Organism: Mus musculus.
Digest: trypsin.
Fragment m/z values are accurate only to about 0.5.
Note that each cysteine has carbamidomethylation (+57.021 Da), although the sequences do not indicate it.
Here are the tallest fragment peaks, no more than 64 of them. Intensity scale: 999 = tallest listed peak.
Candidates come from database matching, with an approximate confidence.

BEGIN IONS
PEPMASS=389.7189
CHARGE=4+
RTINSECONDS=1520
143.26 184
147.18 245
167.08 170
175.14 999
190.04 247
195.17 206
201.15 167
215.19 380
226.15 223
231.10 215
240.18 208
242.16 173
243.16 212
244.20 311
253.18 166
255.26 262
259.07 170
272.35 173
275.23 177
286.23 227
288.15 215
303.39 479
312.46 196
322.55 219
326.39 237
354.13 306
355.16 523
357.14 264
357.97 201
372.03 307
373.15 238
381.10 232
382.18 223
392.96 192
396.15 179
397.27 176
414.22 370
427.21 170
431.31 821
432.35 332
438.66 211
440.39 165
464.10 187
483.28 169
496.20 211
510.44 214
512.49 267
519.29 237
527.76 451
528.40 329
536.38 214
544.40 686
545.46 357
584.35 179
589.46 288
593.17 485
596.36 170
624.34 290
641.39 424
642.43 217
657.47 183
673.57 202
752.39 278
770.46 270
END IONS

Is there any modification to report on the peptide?
None to report.

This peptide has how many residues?
It contains 12 residues.

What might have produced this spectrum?
LEELRNQELQKR
How sure: near certain

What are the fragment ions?
| m/z | ion |
|---|---|
| 175.14 | y1 |
| 431.31 | y3 |
| 544.40 | y4 |
| 593.17 | y9^2 |
| 303.39 | y2 |
| 641.39 | b5 |
| 215.19 | a2 |
| 432.35 | y3+i |
| 624.34 | b5-NH3 |
| 286.23 | y2-NH3 |
| 642.43 | b5+i |
| 536.38 | y8^2 |
| 243.16 | b2 |
| 673.57 | y5 |
| 657.47 | y10^2 |